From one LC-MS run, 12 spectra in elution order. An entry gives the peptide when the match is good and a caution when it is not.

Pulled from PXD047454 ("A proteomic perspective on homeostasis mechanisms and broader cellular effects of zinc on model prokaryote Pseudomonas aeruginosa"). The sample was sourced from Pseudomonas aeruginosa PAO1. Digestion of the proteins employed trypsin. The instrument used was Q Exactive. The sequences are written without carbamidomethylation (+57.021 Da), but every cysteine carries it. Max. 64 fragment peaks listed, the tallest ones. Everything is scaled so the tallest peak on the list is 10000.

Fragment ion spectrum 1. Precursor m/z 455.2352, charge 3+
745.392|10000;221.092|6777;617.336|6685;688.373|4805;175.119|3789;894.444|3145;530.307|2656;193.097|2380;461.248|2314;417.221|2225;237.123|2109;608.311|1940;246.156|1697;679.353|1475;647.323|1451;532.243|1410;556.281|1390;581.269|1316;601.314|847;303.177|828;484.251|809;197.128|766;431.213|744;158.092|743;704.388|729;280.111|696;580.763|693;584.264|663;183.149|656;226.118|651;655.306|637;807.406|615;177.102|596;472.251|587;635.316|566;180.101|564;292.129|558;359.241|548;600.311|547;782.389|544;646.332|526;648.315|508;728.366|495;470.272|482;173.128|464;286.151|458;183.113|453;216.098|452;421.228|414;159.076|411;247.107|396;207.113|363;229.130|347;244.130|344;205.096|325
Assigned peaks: nothing assigned
Sequence: unidentified
Part of the spectrum fits: INDKSQAFNTAR/3 at m/z 455.57, with 175.119 is y1, 246.156 is y2, 461.248 is y4, 608.311 is y5, 679.353 is y6, 807.406 is y7, 894.444 is y8

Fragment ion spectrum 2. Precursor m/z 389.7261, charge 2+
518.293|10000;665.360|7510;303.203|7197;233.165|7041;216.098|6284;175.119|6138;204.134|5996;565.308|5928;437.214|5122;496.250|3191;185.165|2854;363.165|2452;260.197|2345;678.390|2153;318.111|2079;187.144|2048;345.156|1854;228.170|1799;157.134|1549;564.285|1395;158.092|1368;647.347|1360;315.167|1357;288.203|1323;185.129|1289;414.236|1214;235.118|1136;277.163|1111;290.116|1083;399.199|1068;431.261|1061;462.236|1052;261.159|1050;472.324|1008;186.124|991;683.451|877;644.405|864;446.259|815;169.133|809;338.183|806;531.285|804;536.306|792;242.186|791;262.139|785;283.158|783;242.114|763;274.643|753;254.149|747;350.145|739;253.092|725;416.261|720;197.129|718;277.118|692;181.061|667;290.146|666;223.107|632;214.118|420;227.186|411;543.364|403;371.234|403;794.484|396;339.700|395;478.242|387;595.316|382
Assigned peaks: 186.124 is y2-H2O, 204.134 is y2, 233.165 is a2, 261.159 is b2, 303.203 is y3, 315.167 is SQV internal, 345.156 is FSQ-H2O internal, 363.165 is FSQ internal, 414.236 is y4-NH3, 431.261 is y4, 462.236 is FSQV internal, 518.293 is y5, 647.347 is y6-H2O, 665.360 is y6
Sequence: IFSQVGK 0.90

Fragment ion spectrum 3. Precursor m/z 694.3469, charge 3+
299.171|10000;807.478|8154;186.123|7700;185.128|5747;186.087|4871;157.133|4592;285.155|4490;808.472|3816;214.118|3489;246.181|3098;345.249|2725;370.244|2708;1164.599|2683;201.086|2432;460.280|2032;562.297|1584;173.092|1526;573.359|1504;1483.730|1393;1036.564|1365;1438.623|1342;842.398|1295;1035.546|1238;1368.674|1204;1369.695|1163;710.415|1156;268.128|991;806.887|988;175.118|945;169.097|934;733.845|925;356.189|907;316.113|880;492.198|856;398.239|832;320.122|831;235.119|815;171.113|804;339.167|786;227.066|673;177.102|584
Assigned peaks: nothing assigned
Sequence: no reliable match

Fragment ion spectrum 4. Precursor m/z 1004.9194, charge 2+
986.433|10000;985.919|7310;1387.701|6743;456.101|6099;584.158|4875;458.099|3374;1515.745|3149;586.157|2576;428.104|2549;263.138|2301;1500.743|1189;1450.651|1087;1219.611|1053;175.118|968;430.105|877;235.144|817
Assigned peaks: nothing assigned
Sequence: none found

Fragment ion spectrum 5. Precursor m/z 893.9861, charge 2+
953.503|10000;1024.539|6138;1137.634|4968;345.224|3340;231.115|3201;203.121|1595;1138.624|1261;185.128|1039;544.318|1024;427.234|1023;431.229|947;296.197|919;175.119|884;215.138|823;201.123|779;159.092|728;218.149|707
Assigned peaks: nothing assigned
Sequence: unknown

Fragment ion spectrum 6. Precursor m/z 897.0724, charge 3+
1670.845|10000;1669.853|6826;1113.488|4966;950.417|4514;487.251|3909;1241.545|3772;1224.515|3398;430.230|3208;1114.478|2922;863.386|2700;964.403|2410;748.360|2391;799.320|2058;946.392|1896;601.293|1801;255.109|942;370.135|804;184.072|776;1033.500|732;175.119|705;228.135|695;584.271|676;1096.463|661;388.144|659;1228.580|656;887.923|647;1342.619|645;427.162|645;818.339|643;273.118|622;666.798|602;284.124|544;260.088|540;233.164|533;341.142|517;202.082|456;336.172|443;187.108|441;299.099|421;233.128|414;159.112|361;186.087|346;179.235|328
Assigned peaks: nothing assigned
Sequence: no peptide assigned

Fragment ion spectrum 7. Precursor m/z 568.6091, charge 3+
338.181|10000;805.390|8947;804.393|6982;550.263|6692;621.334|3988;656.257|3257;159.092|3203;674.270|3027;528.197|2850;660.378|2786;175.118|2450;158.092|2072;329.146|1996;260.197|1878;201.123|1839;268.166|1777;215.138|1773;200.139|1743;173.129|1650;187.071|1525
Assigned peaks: nothing assigned
Sequence: no peptide assigned

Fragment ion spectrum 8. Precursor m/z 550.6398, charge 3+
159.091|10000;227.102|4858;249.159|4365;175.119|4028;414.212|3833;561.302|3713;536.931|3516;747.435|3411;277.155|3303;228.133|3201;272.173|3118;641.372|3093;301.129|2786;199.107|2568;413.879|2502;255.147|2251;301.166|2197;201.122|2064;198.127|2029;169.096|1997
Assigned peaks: nothing assigned
Sequence: not identified

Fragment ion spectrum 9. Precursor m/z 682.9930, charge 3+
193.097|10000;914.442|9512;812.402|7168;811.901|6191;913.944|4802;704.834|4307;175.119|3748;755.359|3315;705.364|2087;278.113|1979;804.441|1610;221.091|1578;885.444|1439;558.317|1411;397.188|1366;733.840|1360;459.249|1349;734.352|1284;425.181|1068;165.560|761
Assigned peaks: nothing assigned
Sequence: no peptide assigned

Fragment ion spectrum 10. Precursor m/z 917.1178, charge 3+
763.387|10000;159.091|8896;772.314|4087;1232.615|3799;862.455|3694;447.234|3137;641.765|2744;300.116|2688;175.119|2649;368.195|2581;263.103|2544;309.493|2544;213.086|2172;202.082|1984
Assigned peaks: 159.091 is W immonium, 175.119 is y1, 213.086 is PD internal, 300.116 is SPD internal, 447.234 is b3, 763.387 is y7, 862.455 is y8
Sequence: FLWVPNGVDSSDISPDSAVSSSDLVR 0.60; else other 0.40

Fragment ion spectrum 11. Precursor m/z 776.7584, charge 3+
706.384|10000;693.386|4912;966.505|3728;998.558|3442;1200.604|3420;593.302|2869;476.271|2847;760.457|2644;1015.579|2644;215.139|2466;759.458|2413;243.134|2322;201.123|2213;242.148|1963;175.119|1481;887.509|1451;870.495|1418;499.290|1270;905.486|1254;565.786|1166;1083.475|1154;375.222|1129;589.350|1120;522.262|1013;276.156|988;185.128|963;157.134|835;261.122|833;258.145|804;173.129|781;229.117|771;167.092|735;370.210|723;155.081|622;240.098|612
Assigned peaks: nothing assigned
Sequence: unknown

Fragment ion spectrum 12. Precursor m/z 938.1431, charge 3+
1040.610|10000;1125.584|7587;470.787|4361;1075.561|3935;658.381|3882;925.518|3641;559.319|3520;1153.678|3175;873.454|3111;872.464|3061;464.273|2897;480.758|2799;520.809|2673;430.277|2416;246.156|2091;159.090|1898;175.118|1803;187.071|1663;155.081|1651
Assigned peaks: nothing assigned
Sequence: unidentified